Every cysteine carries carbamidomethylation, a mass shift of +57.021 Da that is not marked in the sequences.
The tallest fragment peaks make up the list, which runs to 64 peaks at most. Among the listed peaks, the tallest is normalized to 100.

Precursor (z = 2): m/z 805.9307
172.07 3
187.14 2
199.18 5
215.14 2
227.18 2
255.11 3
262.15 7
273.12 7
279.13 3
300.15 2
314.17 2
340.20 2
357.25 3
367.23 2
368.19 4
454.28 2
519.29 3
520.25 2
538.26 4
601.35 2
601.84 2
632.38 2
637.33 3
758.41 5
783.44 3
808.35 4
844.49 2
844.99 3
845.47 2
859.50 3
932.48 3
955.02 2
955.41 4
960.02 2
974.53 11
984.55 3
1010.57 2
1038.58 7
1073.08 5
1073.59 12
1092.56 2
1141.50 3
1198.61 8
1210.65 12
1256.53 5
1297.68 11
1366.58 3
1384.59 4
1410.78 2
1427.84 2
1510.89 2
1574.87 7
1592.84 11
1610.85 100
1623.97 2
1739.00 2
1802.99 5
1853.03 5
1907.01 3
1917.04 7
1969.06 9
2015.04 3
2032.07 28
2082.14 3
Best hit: (fo)-TALSHVDNLISGVTR
How sure: 75%
Could also be: T(fo)ALSHVDNLISGVTR (15%)
The peaks do not settle the modification site.
Fragment matches for the leading candidate: 519.29 (y5), 632.38 (y6), 859.50 (y8), 974.53 (y9), 1073.59 (y10), 1210.65 (y11), 1297.68 (y12), 1410.78 (y13), 314.17 (b3), 538.26 (b5), 637.33 (b6), 1092.56 (b10), 520.25 (b5-H2O), 1610.85 (parent)

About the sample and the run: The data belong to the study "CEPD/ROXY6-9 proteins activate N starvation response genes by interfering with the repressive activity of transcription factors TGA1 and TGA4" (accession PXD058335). In terms of species, the sample is from Arabidopsis thaliana. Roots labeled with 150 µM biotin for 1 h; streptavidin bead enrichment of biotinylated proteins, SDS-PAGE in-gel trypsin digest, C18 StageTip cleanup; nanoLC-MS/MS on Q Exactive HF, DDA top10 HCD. Sample details: strain: Col-0; material: root; treatment: biotin 150 µM, 1 h; extract: streptavidin pull-down of biotinylated proteins. Proteolytic enzyme: trypsin. MS/MS acquired on Q Exactive HF. Fragments with a clear isotope pattern were recalculated as singly charged ions.